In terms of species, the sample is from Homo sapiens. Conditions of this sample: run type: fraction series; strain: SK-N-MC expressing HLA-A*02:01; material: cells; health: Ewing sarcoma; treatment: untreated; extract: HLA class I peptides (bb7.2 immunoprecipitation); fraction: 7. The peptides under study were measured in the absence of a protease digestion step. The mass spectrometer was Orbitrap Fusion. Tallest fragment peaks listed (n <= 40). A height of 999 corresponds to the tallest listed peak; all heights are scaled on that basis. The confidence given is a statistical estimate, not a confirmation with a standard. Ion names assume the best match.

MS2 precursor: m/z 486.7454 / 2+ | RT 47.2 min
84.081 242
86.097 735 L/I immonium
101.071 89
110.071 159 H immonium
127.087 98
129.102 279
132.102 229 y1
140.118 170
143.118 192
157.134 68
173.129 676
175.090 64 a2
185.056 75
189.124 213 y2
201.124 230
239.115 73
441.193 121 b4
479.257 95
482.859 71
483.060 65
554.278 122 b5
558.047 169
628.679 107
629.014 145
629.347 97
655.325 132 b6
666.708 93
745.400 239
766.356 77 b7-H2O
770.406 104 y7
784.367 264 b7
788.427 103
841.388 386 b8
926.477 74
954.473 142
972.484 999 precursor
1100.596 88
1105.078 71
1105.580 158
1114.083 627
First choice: AMTHITEGI (very high)
PTMs: none
Backbone bonds with an ion: 6 of 8
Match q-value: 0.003
Source protein: Testis-expressed protein 10 (TEX10, Q9NXF1)
Taxon: Homo sapiens
Residues whose order the peaks leave open: A1-M2, T3-H4